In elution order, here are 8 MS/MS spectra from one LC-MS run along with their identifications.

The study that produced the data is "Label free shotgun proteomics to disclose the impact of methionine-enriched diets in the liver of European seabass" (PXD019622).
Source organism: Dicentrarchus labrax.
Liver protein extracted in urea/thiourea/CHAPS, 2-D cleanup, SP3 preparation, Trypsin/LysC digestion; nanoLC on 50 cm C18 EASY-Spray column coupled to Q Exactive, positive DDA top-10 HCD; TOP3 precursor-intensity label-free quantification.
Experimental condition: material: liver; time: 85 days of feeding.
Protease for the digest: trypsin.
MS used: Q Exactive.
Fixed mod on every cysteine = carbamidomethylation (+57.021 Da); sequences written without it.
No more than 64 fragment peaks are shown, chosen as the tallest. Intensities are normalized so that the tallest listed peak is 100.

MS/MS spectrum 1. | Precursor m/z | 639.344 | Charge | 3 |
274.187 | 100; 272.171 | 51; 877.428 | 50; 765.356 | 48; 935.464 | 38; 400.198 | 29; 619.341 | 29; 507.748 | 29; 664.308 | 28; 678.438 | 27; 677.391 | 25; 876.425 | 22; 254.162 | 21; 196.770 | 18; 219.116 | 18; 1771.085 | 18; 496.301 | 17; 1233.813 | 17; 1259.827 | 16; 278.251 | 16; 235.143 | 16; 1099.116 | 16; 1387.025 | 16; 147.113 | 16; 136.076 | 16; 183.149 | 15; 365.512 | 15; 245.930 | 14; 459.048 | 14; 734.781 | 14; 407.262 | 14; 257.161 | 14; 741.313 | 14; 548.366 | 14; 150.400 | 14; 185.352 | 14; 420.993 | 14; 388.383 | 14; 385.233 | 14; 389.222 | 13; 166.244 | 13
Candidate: RPNKPLFQGLTTQCQK (90%)
Formula: C83H138N26O24S
Explained peaks:
147.11,y1
254.16,b2
257.16,y2-H2O
389.22,internal LFQ
496.30,b4
664.31,y5
677.39,b12++
765.36,y6
935.46,y8

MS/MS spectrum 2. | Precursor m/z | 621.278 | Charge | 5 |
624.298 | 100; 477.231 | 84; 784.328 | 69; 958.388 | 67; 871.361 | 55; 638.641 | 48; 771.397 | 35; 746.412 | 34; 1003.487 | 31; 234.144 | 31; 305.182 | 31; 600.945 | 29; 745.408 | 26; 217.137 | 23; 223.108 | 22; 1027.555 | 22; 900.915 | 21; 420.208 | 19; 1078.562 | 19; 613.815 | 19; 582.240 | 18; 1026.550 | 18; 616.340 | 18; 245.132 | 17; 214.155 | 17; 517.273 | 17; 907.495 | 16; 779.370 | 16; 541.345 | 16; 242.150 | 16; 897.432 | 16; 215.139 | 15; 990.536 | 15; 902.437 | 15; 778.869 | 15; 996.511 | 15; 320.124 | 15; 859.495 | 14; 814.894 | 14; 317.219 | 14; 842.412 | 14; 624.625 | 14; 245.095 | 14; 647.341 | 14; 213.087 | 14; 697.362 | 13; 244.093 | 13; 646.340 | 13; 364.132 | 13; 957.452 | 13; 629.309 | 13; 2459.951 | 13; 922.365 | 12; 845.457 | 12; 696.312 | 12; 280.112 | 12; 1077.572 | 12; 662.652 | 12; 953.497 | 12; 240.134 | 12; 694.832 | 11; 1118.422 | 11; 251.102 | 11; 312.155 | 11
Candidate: LPM(+15.99)PNLRDELHHSGWNACSSCFGDASK (90%)
Formula: C130H196N40O43S3
Explained peaks:
234.14,y2
244.09,internal GDA
305.18,y3
320.12,internal FGD
420.21,y4
477.23,y5
624.30,y6
638.64,b16+++
784.33,y7
871.36,y8
957.45,b16++
958.39,y9
1118.42,y10

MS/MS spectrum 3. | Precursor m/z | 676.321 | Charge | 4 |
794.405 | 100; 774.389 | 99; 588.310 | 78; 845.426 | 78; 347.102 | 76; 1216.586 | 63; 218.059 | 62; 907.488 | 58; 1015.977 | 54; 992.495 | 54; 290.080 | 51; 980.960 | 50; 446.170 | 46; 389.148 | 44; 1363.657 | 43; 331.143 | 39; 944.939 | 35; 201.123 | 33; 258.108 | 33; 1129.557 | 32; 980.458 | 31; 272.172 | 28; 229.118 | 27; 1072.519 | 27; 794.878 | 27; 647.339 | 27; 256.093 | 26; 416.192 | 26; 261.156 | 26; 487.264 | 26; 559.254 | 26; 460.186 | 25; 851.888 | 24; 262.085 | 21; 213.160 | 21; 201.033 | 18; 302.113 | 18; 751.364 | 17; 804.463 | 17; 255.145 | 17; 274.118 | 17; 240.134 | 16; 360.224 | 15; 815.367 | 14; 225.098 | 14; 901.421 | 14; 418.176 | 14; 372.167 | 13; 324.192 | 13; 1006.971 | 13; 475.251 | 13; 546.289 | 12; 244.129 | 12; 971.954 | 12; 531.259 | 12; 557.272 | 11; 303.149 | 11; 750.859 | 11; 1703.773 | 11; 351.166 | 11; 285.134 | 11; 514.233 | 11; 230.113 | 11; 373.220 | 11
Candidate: IGCEVIAASVDSHFSHFAWTNTPR (90%)
Formula: C120H176N34O36S
Explained peaks:
201.12,internal EV-CO
213.16,internal VI
218.06,internal GC
225.10,internal SH
229.12,internal EV
230.11,internal AAS
255.15,y2-NH3
262.09,internal CE-CO
272.17,y2
285.13,internal HF
290.08,internal CE
303.15,a3
331.14,b3
347.10,internal GCE
372.17,internal SHF
373.22,y3
389.15,internal CEV
446.17,internal GCEV
460.19,b4
487.26,y4
531.26,a5
559.25,b5
588.31,y5
750.86,y12++
751.36,y12++ 13C
774.39,y6
845.43,y7
851.89,y14++
901.42,y15++
944.94,y16++
971.95,y17-NH3++
980.46,y17++
980.96,y17++ 13C
992.50,y8
1006.97,y18-H2O++
1015.98,y18++
1072.52,y19++
1129.56,y9
1216.59,y10
1363.66,y11
Probable second peptide in the scan: AADWLFTADVNK, charge 2, m/z 675.84; its peaks: b3 258.11, y2 261.16, y3 360.22, y4 475.25, y5 546.29, b5 557.27, y6 647.34, y7 794.41, y8 907.49

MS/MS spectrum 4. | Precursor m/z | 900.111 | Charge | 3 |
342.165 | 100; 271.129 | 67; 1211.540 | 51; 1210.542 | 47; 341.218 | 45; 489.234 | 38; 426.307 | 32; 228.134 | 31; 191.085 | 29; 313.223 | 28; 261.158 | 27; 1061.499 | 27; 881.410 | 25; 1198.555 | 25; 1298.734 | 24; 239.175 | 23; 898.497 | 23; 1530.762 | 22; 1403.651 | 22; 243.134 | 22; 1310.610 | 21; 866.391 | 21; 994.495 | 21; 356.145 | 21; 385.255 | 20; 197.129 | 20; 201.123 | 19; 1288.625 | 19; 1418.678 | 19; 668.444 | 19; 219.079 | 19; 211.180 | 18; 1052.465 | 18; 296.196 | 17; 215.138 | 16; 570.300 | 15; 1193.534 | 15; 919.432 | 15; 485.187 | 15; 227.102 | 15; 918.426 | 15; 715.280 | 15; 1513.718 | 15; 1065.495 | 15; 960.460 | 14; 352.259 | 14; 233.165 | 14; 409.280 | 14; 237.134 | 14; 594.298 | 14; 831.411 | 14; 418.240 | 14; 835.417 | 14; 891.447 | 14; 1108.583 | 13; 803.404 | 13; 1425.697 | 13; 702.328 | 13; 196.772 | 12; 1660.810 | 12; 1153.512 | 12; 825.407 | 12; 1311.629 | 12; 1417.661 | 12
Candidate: GLLGLPEEETELENLTEFNTAHNK (90%)
Formula: C117H184N30O43
Explained peaks:
261.16,y2
313.22,a4
341.22,b4
570.30,y5
831.41,y7
960.46,y8
1061.50,y9
1065.50,y18-H2O++
1288.63,y11
1417.66,y12
1513.72,y13-NH3
1530.76,y13

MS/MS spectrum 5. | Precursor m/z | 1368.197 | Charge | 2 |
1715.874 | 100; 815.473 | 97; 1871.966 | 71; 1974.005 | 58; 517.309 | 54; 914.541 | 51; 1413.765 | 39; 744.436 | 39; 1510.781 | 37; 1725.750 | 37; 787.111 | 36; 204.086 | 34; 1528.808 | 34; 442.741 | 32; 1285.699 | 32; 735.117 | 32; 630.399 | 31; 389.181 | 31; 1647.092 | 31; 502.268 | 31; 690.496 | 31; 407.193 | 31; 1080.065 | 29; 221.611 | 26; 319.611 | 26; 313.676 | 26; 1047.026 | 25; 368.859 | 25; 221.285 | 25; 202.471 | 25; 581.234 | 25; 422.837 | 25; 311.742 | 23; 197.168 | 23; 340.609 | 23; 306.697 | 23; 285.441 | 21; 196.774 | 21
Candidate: GTFTIQDTGVGMNQEELVANLGTIAR (90%)
Formula: C116H191N33O41S
Explained peaks:
389.18,b4-H2O
407.19,b4
502.27,b5-H2O
517.31,y5
630.40,y6
744.44,y7
815.47,y8
914.54,y9
1413.77,y13
1510.78,y14-NH3
1715.87,y16
1871.97,y18

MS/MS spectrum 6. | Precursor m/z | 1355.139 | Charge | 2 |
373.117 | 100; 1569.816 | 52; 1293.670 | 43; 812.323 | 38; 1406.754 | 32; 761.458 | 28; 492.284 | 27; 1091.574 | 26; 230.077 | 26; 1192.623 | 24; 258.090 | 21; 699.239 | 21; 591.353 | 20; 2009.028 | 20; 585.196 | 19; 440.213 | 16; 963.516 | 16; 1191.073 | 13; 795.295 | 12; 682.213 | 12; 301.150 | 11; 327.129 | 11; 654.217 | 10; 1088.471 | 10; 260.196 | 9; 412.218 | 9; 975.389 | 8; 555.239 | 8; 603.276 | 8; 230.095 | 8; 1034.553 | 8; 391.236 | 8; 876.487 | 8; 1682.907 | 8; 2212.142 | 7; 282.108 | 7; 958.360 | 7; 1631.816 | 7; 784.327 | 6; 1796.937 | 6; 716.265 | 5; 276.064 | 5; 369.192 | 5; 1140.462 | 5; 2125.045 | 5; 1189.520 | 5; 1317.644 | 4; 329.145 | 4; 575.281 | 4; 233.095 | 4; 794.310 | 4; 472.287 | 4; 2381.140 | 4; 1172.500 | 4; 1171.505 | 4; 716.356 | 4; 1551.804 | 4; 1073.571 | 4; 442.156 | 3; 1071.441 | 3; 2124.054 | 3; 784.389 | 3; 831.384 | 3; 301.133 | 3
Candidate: DGGVPCDPDNIYLTTGASDGIVTMLK (99%)
Formula: C115H185N29O42S2
Explained peaks:
230.08,b3
230.10,internal PC-CO
233.10,internal TM
258.09,internal PC
260.20,y2
276.06,internal CD
301.15,a4
327.13,internal PDN
329.15,b4
373.12,internal PCD
391.24,y3
440.21,internal PDNI
442.16,internal DPDN
492.28,y4
585.20,internal PCDPD
591.35,y5
603.28,internal PDNIY
699.24,internal PCDPDN
716.36,internal PDNIYL
761.46,y7
876.49,y8
963.52,y9
1034.55,y10
1073.57,y11-H2O
1091.57,y11
1140.46,b11
1191.07,y22++
1192.62,y12
1293.67,y13
1406.75,y14
1551.80,y15-H2O
1569.82,y15
1682.91,y16
1796.94,y17
2009.03,y19
2124.05,y20
2125.05,y20 13C
2381.14,y22

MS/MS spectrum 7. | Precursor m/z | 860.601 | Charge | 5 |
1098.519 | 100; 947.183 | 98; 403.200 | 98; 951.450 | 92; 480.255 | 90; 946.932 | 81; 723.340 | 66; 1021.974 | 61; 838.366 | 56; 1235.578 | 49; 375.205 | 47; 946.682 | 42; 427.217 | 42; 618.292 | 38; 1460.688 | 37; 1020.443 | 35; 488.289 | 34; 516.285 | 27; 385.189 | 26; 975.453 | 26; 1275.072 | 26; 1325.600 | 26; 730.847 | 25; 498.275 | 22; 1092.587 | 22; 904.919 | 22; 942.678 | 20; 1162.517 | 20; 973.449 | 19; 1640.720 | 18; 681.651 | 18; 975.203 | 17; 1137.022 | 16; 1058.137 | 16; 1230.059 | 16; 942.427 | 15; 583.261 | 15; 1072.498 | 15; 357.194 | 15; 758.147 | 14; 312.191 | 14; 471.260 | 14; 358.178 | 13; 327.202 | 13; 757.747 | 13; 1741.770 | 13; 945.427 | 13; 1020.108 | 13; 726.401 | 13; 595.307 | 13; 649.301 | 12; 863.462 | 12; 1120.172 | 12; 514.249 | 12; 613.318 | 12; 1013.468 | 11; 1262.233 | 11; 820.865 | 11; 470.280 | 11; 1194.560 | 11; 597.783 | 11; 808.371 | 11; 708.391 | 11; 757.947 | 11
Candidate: GTMILPTLDSVLHDESMWETPHSFNPQHFLDQDGTFR (90%)
Formula: C191H280N50O60S2
Explained peaks:
312.19,internal LPT
375.21,a4
385.19,b4-H2O
403.20,b4
427.22,internal PTLD
480.26,y4
488.29,a5
498.28,b5-H2O
514.25,internal PTLDS
516.29,b5
583.26,internal PHSFN
613.32,internal PTLDSV
618.29,y10++
649.30,y16+++
681.65,y17+++
723.34,y6
730.85,y12++
838.37,y7
904.92,y15++
951.45,y8
973.45,y16++
1013.47,y17-NH3++
1020.11,y25+++
1020.44,y25+++ 13C
1021.97,y17++
1072.50,y18++
1098.52,y9
1137.02,y19++
1230.06,y20++
1235.58,y10
1460.69,y12

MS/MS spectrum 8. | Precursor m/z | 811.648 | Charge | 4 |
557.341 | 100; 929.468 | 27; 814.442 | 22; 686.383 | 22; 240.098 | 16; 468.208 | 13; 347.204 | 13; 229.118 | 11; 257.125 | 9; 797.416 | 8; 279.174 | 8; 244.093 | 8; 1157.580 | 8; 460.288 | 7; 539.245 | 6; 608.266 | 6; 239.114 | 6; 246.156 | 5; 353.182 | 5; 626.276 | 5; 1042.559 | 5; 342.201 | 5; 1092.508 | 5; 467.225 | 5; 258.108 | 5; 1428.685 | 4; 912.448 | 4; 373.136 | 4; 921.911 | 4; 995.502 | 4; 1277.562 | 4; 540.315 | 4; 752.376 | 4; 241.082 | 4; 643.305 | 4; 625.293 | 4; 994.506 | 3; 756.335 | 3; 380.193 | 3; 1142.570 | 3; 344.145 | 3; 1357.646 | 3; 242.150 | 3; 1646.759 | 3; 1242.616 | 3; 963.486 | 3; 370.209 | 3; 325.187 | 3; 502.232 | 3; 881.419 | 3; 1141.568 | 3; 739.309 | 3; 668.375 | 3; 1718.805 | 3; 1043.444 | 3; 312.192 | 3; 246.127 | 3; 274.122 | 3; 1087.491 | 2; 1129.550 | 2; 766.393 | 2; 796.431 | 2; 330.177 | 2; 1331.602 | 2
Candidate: QQLDASMADTFLEHLCLLDIDQEPITAR (90%)
Formula: C139H223N37O48S2
Explained peaks:
229.12,internal LD
239.11,b2-H2O
240.10,b2-NH3
242.15,internal QL
244.09,internal DQ
246.13,internal LC-CO
246.16,y2
257.13,b2
258.11,internal QE
274.12,internal LC
279.17,y5++
312.19,internal PIT
330.18,y3-NH3
342.20,internal LLD
344.15,internal DID
347.20,y3
353.18,b3-NH3
370.21,b3
373.14,internal DQE
380.19,internal LEH
460.29,y4
467.23,b4-H2O
468.21,b4-NH3
502.23,internal CLLD
539.25,b5-NH3
540.32,y5-NH3
557.34,y5
625.29,b6-H2O
626.28,b6-NH3
643.31,b6
668.38,y6-H2O
686.38,y6
756.34,b7-H2O
796.43,y7-H2O
797.42,y7-NH3
814.44,y7
912.45,y8-NH3
921.91,b16-H2O++
929.47,y8
1042.56,y9
1043.44,b10-H2O
1092.51,b19-H2O++
1157.58,y10
1428.69,y25-H2O++